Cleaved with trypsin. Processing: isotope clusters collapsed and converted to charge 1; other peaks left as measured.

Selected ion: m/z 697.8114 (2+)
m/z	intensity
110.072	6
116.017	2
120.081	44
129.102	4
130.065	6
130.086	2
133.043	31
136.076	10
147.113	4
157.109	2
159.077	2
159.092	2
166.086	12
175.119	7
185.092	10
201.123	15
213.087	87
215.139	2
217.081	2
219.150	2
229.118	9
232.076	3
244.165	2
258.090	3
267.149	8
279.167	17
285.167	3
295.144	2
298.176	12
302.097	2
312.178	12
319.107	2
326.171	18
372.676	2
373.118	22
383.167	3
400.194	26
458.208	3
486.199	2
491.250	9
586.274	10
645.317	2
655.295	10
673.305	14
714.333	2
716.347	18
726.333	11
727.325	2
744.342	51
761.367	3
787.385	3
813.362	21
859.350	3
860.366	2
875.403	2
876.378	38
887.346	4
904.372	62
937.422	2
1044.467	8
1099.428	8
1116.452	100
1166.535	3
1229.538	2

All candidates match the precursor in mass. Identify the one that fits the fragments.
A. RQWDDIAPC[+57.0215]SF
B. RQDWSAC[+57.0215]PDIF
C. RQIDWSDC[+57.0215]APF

Answer B: RQDWSAC[+57.0215]PDIF. b and y ions matched in the spectrum: 4 for A, 12 for B and 3 for C.

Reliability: 99%
Peak identities: {"120.081": "Imm-F", "133.043": "Imm-C(cam)", "159.077": "int SA", "159.092": "Imm-W", "166.086": "y1+", "185.092": "int PD-CO", "201.123": "int DI-CO", "213.087": "int PD", "229.118": "int DI", "232.076": "int AC[+57.0215]", "258.090": "int C[+57.0215]P", "279.167": "y2+", "285.167": "b2+", "319.107": "int SAC[+57.0215]", "326.171": "int PDI", "372.676": "b6++", "373.118": "int C[+57.0215]PD", "383.167": "b3-NH3+", "400.194": "b3+", "486.199": "int C[+57.0215]PDI", "491.250": "y4+", "586.274": "b4+", "655.295": "b5-H2O+", "673.305": "b5+", "716.347": "a6+", "726.333": "b6-H2O+", "744.342": "b6+", "876.378": "a7+", "887.346": "b7-NH3+", "904.372": "b7+", "1099.428": "b9-NH3+", "1116.452": "b9+", "1229.538": "b10+"}